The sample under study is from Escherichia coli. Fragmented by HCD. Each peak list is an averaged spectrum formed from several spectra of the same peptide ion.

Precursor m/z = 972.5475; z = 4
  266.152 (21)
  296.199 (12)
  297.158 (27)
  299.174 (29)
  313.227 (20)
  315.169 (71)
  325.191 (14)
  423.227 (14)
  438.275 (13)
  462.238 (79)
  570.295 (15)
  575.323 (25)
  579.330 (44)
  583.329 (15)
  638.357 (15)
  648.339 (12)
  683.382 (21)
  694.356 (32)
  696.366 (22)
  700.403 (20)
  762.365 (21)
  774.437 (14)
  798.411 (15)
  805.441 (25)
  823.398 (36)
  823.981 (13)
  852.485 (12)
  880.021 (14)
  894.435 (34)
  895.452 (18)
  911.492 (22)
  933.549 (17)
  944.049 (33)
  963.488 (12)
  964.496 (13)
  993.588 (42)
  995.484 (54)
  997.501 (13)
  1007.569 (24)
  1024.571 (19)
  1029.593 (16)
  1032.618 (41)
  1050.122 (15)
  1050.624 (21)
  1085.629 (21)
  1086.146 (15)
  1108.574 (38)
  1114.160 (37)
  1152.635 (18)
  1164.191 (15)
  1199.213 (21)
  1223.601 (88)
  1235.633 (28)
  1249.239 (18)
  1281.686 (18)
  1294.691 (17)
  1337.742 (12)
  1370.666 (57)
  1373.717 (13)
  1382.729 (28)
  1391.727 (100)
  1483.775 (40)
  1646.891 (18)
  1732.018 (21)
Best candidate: AGLVPFTLHKPLLEELQVLAGVAVPSVITAEN[Deamidated]GTVFR (high, 90%)
Modified residues: deamidation on N32
Molecular formula: C180H292N44O51
Intensity explained: 40%
Bonds covered: 16 of 36
Species: Escherichia coli
Fragment ions: 1391.727 (y13), 995.484 (y9), 579.330 (y5), 993.588 (b18(2+)), 1108.574 (y10), 1114.160 (b21(2+)), 823.398 (y7), 894.435 (y8), 944.049 (b17(2+)), 694.356 (y6), 299.174 (internal AGVA), 696.366 (y13(2+)), 1199.213 (b23(2+)), 1085.629 (b20(2+)), 1050.624 (b19(2+) isotope), 895.452 (y8 isotope), 1294.691 (y12), 1086.146 (b20(2+) isotope), 1050.122 (b19(2+)), 880.021 (b16(2+)), 438.275 (b5), 1373.717 (y13-H2O)